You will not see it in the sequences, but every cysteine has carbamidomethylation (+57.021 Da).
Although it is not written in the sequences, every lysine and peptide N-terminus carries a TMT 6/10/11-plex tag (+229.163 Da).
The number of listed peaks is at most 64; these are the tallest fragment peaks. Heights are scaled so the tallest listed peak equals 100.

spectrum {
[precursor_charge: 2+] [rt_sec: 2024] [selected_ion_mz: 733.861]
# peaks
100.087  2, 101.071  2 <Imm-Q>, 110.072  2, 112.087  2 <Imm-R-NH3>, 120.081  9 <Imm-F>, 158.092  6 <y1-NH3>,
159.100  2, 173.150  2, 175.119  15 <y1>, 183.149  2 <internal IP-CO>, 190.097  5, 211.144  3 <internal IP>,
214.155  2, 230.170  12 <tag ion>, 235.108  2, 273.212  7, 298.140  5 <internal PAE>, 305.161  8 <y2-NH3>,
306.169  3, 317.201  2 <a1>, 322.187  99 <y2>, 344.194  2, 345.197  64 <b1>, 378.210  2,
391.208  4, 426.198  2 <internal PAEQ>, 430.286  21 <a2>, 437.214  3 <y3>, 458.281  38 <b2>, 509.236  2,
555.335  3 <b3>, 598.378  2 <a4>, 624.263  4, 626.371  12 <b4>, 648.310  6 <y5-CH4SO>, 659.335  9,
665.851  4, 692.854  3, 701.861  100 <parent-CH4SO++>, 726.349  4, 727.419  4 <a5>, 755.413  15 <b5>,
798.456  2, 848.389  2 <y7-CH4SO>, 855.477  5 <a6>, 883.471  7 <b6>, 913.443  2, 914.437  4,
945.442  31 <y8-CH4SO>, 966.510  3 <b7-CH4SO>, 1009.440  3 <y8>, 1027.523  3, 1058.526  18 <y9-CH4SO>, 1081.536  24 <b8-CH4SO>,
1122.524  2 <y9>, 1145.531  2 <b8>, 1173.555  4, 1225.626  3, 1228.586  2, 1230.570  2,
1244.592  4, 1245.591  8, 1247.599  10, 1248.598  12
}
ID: DIPAEQM[Oxidation]DFR
How sure: 99%
Lower-ranked matches: none in contention
Molecular formula: C60[13C]4H100N15[15N]O21S | Explained intensity: 82% | Bond coverage: 9 of 9 | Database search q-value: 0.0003 | From protein: Myosin light chain kinase, smooth muscle (Mylk, D3ZFU9) | Organism: Rattus norvegicus | Precursor neutral mass: 1465.707 Da

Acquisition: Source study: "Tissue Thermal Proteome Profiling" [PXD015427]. The sample was prepared from Rattus norvegicus. enzyme=trypsin. Which instrument and fragmentation? Q Exactive and HCD.